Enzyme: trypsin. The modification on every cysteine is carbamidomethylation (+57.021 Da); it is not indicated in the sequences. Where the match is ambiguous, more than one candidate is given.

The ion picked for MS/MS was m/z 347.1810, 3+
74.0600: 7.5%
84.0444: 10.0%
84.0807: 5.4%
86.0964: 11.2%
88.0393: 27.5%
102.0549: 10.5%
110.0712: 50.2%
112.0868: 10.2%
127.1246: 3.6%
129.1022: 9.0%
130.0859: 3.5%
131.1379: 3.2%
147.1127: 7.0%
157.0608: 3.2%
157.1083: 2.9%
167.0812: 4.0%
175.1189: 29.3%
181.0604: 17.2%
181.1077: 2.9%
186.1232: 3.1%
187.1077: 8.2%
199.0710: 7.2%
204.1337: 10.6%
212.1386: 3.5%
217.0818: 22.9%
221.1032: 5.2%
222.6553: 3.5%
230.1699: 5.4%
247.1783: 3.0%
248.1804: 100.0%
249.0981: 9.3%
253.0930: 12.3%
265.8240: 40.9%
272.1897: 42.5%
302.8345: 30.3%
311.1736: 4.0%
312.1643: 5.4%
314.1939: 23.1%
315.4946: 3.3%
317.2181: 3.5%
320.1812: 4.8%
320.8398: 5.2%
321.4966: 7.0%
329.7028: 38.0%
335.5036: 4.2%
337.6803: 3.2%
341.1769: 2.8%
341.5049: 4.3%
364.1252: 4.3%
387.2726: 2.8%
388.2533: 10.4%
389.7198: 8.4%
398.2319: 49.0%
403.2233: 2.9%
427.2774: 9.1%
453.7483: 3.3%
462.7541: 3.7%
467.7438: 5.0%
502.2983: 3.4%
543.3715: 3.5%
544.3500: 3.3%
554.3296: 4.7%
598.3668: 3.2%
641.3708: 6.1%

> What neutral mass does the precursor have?
From (m/z − 1.00728) × 3 we get 1038.521 Da.

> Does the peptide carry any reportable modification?
No, nothing to report.

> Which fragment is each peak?
110.0712,immonium H
398.2319,y6²⁺
272.1897,y4²⁺
265.8240,y6³⁺
329.7028,y5²⁺
175.1189,y1
88.0393,a1
314.1939,y2-NH3
217.0818,a2
253.0930,int(HD)
86.0964,immonium L/I
102.0549,immonium E
112.0868,immonium R-NH3
84.0444,immonium E-H2O
427.2774,y3-NH3
389.7198,y6-NH3²⁺
641.3708,y5-NH3
364.1252,b3-H2O
341.5049,precursor-NH3³⁺
462.7541,y7²⁺
543.3715,y4
222.6553,y3²⁺
453.7483,y7-H2O²⁺
157.1083,y1-H2O
341.1769,precursor-H2O³⁺

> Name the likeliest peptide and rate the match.
DEHDVLRR
Reliability: firm, 99%
Not ruled out: none close